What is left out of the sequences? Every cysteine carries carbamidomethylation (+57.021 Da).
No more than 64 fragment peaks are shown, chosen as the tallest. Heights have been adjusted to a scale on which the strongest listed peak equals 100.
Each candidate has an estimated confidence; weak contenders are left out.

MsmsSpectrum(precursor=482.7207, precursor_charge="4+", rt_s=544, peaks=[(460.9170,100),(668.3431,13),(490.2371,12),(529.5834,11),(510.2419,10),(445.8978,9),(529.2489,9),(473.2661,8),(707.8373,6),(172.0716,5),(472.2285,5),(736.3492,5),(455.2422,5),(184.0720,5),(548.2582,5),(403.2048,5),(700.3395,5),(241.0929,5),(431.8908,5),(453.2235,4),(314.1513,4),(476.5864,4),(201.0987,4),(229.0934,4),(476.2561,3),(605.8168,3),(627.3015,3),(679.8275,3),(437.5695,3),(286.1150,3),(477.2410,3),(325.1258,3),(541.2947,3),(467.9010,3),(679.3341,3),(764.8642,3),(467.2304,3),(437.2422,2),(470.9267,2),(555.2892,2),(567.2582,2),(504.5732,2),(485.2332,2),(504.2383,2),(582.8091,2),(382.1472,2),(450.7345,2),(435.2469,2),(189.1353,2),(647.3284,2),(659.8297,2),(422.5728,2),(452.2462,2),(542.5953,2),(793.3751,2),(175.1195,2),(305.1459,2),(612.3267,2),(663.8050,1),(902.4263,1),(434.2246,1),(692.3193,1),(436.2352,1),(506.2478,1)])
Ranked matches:
1. GGGGGGGGGGGGGR[Dimethyl]GGGGFHSGGNR | leaning
Precursor neutral mass: 1926.854 Da
Peaks accounted for:
172.0716 → b3
175.1195 → y1
201.0987 → a4
229.0934 → b4
286.1150 → b5
305.1459 → y6-H2O²⁺
314.1513 → y6²⁺
325.1258 → b6-H2O
382.1472 → b7-H2O
403.2048 → y4
453.2235 → y15³⁺
472.2285 → y16³⁺
490.2371 → y5
510.2419 → y18³⁺
529.2489 → y19³⁺
529.5834 → y19³⁺ iso1
548.2582 → y20³⁺
567.2582 → y21³⁺
627.3015 → y6
679.3341 → y15²⁺
707.8373 → y16²⁺
736.3492 → y17²⁺
764.8642 → y18²⁺
793.3751 → y19²⁺

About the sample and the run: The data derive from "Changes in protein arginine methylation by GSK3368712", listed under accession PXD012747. Sampled organism(s): Homo sapiens. The digestion used trypsin. The fragmentation method was HCD.